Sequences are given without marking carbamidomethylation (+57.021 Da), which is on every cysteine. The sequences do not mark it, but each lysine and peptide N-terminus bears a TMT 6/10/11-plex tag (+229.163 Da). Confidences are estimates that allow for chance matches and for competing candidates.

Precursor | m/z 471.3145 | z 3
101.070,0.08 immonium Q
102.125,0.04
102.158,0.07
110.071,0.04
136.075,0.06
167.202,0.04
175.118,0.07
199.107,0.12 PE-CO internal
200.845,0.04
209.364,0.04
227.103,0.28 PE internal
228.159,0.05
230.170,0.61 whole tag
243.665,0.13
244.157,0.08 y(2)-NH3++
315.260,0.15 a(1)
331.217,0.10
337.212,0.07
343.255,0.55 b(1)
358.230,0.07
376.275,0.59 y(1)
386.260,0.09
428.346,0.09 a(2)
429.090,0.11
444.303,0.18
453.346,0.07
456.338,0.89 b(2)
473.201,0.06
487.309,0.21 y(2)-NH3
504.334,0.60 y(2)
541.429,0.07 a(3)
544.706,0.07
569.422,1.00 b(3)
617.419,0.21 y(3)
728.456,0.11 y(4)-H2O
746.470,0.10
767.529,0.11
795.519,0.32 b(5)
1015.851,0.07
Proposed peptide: IIIPEIQK
P(correct): 0.99
Mods: only the fixed ones
Theoretical neutral mass: 1410.9216 Da
Error: +0.1 ppm
Organism: Rattus norvegicus
Measured neutral mass: 1410.922 Da

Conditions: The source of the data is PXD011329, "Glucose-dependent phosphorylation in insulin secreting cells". The origin of the sample is Rattus norvegicus. Recorded for this sample: strain: INS-1E; material: cell lysate; medium: Krebs-Ringer bicarbonate HEPES buffer; multiplexed conditions: high glucose 16.7 mM and low glucose 2.5 mM at 5, 30 and 60 min. Digestion of the proteins employed trypsin. The data come from LTQ Orbitrap Elite.